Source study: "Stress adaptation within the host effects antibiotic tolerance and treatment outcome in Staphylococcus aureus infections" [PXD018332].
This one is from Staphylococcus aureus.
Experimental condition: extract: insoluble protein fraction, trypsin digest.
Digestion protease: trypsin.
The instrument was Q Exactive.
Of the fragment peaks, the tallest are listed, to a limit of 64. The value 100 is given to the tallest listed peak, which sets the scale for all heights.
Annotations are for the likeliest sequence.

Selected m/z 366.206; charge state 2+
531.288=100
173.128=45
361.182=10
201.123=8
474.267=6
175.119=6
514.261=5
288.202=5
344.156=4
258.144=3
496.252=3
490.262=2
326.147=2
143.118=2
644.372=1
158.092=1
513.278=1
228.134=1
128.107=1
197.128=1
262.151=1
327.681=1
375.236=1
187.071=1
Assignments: y(1)+ (175.119); y(3)+ (361.182); y(4)+ (474.267); y(5)+ (531.288); y(6)+ (644.372); b(2)+ (201.123); b(3)+ (258.144); y(1)-NH3+ (158.092); y(3)-NH3+ (344.156); y(5)-H2O+ (513.278); y(5)-NH3+ (514.261); a(2)+ (173.128); GE internal (187.071); GLG internal (228.134)
Suggested sequence: SLGLGER - 99%
Modifications: none; Elemental formula: C30H54N10O11; Monoisotopic mass: 730.3974 Da; Bonds covered: 5 of 6; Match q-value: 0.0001; Taxon: Staphylococcus aureus